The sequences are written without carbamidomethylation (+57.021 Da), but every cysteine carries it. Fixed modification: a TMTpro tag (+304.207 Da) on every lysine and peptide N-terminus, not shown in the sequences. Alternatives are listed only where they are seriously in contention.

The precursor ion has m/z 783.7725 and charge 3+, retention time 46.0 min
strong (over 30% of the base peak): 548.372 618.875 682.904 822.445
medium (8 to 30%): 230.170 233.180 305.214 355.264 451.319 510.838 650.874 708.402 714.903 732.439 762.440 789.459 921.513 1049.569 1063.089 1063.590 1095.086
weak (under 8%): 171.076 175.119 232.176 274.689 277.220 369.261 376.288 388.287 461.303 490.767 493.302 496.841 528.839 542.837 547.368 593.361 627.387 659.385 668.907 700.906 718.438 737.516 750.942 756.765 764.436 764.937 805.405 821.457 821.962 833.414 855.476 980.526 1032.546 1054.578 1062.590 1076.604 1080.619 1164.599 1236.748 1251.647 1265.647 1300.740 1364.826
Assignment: KM[Oxidation]TVTDQVNCPK, 99%
Mods: oxidation on M2 | Chemical formula: C82[13C]21H176N20[15N]6O30S2 | Theoretical neutral mass: 2348.3014 Da | Precursor error: -2.4 ppm | Share of listed intensity explained: 52% | Backbone bonds with an ion: 10 of 11 | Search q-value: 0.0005 | Protein's organism: Homo sapiens | Measured neutral mass: 2348.296 Da | Residues the ladder does not order: M2-T3
Matched peaks: 451.319 = y1+ | 548.372 = y2+ | 274.689 = y2++ | 708.402 = y3+ | 822.445 = y4+ | 921.513 = y5+ | 1049.569 = y6+ | 1164.599 = y7+ | 1265.647 = y8+ | 737.516 = b1+ | 369.261 = b1++ | 493.302 = b3++ | 542.837 = b4++ | 593.361 = b5++ | 1300.740 = b6+ | 650.874 = b6++ | 714.903 = b7++ | 764.436 = b8++ | 821.457 = b9++ | 1032.546 = y6-NH3+ | 1236.748 = b6-CH4SO+ | 762.440 = prec-CH4SO+++ | 305.214 = whole tag | 764.937 = b8++ isotope | 821.962 = b9++ isotope

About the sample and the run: The sample was prepared from Homo sapiens. Digested with trypsin. The spectra come from Orbitrap Exploris 480, and fragmentation was by HCD.